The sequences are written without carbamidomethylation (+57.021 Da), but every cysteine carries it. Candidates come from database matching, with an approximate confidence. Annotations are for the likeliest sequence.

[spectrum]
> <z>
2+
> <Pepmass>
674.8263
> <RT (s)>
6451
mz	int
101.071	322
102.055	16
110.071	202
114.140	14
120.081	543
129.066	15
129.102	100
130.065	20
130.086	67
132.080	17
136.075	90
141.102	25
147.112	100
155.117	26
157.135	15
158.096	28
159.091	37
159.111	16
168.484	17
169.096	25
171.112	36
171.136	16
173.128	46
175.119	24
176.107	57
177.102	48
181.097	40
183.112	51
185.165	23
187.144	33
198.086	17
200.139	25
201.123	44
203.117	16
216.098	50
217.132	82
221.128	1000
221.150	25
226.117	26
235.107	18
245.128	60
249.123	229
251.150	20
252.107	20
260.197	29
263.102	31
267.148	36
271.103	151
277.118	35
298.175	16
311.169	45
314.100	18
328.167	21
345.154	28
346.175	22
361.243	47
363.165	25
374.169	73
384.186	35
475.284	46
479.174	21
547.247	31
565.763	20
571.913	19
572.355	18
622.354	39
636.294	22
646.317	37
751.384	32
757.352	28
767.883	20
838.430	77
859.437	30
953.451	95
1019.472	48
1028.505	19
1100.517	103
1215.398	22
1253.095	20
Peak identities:
- y1 +K, 147.11
- y2 +I, 260.20
- y3 +T, 361.24
- y4 +N, 475.28
- y5 +F, 622.35
- y6 +E, 751.38
- y7 +S, 838.43
- y8 +D, 953.45
- y9 +F, 1100.52
- b2 +TF, 249.12
- y1-H2O, 129.10
- y1-NH3, 130.09
- a2, 221.13
- internal NT-H2O, 198.09
- internal NT, 216.10
- internal FD-CO, 235.11
- internal FD, 263.10
- internal EF, 277.12
- internal FNT-H2O, 345.15
- internal FNT, 363.17
- internal FDSE, 479.17
- imm(E), 102.06
- imm(F), 120.08
Top candidate: TFFDSEFNTIK
P(correct): 0.99
Competing matches: nothing close
Modifications: none | Formula: C63H89N13O20 | Error: +2.5 ppm | Backbone bonds with an ion: 9 of 10 | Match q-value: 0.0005 | Measured neutral mass: 1347.638 Da | Order not shown by the fragments: T1-F2

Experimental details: Proteins were proteolysed with trypsin. Fragment spectra were generated by HCD and measured on Q Exactive.